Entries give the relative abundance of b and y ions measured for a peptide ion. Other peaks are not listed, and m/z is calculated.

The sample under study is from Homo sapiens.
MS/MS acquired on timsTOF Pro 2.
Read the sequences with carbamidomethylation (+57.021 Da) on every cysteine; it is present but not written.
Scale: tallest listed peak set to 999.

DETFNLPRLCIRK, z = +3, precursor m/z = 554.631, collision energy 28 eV
245.08:121 (b2)
471.79:999 (y7^2)
493.19:170 (b4)
528.33:158 (y8^2)
585.35:409 (y9^2)
607.24:237 (b5)
658.88:461 (y10^2)
689.41:68 (y5)
709.41:831 (y11^2)
720.32:106 (b6)
773.93:174 (y12^2)

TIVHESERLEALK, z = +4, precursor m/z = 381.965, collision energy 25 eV
260.20:558 (y2)
460.28:482 (y4)
476.75:53 (b8^2)
537.79:999 (y9^2)
580.31:605 (b5)
606.32:835 (y10^2)
858.50:435 (y7)
945.54:781 (y8)
1074.58:229 (y9)

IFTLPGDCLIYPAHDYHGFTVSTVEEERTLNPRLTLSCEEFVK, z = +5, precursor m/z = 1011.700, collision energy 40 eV
362.21:545 (b3)
393.25:480 (y3)
475.29:454 (b4)
572.34:642 (b5)
1011.48:999 (y8)
1017.51:221 (b9)

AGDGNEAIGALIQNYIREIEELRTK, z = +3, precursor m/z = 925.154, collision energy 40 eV
244.09:590 (b3)
415.16:636 (b5)
517.35:395 (y4)
544.20:440 (b6)
587.33:536 (y9^2)
615.24:254 (b7)
728.32:540 (b8)
785.34:304 (b9)
846.46:286 (y13^2)
856.38:263 (b10)
903.00:522 (y14^2)
959.54:540 (y15^2)
969.46:263 (b11)
1000.02:690 (b19^2)
1023.57:413 (y17^2)
1064.54:409 (b20^2)
1080.11:999 (y18^2)
1115.63:495 (y19^2)
1180.15:436 (y20^2)
1237.17:268 (y21^2)

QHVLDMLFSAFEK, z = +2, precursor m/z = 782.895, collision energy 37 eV
266.12:271 (b2)
276.16:350 (y2)
365.19:546 (b3)
423.22:295 (y3)
478.28:264 (b4)
494.26:275 (y4)
581.29:999 (y5)
593.30:227 (b5)
724.34:281 (b6)
728.36:292 (y6)
837.43:216 (b7)
841.45:268 (y7)
972.49:460 (y8)
984.50:227 (b8)
1071.53:275 (b9)
1087.51:306 (y9)
1142.57:134 (b10)
1200.60:237 (y10)
1299.67:261 (y11)
1418.68:213 (b12)